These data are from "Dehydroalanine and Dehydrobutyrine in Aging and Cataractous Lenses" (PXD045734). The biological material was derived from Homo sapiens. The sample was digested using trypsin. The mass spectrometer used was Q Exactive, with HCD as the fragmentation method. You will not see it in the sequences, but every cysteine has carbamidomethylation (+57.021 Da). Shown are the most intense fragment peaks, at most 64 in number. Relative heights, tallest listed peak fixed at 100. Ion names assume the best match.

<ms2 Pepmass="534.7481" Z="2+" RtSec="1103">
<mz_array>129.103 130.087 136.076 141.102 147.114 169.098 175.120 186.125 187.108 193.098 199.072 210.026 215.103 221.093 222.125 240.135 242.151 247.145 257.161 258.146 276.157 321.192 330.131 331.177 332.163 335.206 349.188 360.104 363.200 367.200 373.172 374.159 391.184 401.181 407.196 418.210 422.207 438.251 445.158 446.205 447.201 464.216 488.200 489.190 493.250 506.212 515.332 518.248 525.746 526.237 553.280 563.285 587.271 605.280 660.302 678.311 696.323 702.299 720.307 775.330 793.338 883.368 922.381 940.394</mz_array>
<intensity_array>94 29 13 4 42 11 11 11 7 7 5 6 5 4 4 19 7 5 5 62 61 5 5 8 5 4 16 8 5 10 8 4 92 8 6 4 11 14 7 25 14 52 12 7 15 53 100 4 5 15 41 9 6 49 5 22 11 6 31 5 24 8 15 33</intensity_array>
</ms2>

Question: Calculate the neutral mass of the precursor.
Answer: Using (m/z − 1.00728) × 2, the mass is 1067.482 Da.

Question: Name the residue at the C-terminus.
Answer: Residue: lysine (K).

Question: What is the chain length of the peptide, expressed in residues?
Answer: Length: 9 residues.

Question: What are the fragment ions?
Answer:
- y1 +K, 147.114
- y2 +E, 276.157
- y3 +D, 391.184
- y4 +N(deam), 506.212
- y5 +V, 605.280
- y6 +N(deam), 720.307
- y7 +Y, 883.368
- y8 +G, 940.394
- b2 +KG, 186.125
- b3 +Y, 349.188
- b4 +N(deam), 464.216
- b5 +V, 563.285
- b6 +N(deam), 678.311
- b7 +D, 793.338
- b8 +E, 922.381
- y1-H2O, 129.103
- y1-NH3, 130.087
- y2-H2O, 258.146
- y3-H2O, 373.172
- y3-NH3, 374.159
- y4-H2O, 488.200
- y5-H2O, 587.271
- y6-H2O, 702.299
- b2-NH3, 169.098
- b3-H2O, 331.177
- b3-NH3, 332.163
- b4-H2O, 446.205
- b6-H2O, 660.302
- b7-H2O, 775.330
- a3, 321.192
- precursor-H2O(2+), 525.746
- precursor-NH3(2+), 526.237
- N(deam)V-CO internal, 187.108
- GY-CO internal, 193.098
- N(deam)V internal, 215.103
- GY internal, 221.093
- N(deam)VN(deam) internal, 330.131
- N(deam)DE internal, 360.104
- N(deam)VN(deam)D internal, 445.158
- Imm-Y, 136.076

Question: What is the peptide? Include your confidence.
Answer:
#1 KGYN(deam)VN(deam)DEK (prob. 99%)

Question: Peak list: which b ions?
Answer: b2, b3, b4, b5, b6, b7 and b8.